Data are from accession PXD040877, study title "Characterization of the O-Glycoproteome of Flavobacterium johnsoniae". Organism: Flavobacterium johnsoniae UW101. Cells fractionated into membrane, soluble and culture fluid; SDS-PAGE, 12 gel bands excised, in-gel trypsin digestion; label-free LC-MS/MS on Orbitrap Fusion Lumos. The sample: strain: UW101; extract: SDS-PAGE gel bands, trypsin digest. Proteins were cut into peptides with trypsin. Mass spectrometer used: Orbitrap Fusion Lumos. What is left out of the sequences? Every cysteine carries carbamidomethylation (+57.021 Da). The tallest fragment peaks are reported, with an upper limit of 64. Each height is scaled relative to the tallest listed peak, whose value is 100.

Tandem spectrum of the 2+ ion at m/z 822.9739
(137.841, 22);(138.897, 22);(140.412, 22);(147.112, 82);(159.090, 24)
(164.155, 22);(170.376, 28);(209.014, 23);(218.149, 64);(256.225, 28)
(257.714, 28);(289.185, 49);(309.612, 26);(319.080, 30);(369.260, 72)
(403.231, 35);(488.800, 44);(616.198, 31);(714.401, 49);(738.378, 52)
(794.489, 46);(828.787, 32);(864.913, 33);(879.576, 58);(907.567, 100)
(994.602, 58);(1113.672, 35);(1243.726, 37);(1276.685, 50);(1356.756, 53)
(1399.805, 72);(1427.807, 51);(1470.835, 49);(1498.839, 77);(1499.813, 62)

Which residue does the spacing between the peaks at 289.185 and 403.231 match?
The gap comes to 114.046. The residue that fits is asparagine (N), residue mass 114.043.

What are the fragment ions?
147.112 → y1 +K
218.149 → y2 +A
289.185 → y3 +A
403.231 → y4 +N
738.378 → y7 +SFT
1276.685 → y12
369.260 → b3 +RLV
794.489 → b7
907.567 → b8 +I
994.602 → b9 +S
1356.756 → b12 +FTN
1427.807 → b13 +A
714.401 → b13²⁺
1498.839 → b14 +A
1470.835 → y14-H2O
488.800 → b9-H2O²⁺
879.576 → a8
1399.805 → a13

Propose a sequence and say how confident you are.
RLVPLNTISFTNAAK
Chance of being right: 99%

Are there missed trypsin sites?
Cleavage did not occur after R1; the total is 1.

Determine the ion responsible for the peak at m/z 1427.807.
For m/z 1427.807, the assignment is b13: the first 13 residues (RLVPLNTISFTNA), charge 1+.

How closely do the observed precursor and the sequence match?
From the calculated m/z, 822.9752, an error of -1.6 ppm follows.